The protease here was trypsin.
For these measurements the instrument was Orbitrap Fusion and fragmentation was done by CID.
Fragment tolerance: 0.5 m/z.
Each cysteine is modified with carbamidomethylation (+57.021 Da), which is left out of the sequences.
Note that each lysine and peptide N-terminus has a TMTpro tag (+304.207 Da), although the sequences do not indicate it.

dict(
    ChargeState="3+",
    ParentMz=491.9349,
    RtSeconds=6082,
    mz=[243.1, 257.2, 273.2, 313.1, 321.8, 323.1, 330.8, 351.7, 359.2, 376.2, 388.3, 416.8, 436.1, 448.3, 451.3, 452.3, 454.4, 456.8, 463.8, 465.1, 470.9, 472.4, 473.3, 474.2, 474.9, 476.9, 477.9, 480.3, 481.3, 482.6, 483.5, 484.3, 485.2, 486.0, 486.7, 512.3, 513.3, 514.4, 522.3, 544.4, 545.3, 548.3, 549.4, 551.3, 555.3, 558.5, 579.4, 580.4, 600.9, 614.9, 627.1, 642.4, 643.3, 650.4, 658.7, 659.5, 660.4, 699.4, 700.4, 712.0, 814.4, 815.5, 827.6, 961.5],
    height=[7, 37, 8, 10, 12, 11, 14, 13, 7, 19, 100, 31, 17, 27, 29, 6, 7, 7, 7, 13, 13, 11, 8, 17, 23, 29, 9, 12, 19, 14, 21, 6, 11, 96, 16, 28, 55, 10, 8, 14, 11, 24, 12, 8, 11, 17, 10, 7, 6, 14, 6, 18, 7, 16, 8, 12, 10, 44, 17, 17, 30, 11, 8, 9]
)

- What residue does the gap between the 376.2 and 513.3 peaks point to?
  The separation is 137.1, consistent with histidine (H) at residue mass 137.1.

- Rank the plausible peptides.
  1. AHFDGPWIAR, 99%

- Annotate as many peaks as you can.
  359.2  y3
545.3  y4
273.2  y4++
321.8  y5++
699.4  y6
814.4  y7
961.5  y8
481.3  y8++
376.2  b1
513.3  b2
257.2  b2++
330.8  b3++
388.3  b4++
416.8  b5++
558.5  b7++
614.9  b8++
650.4  b9++
642.4  y5 or b3-H2O
486.0  prec-H2O+++
514.4  b2 13C
700.4  y6 13C
815.5  y7 13C

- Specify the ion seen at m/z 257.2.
  Assignment for m/z 257.2: b2++, i.e. the first 2 residues (AH), charge 2+.

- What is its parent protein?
  Unconventional myosin-VI (MYO6, Q9UM54), residues 1204 to 1213.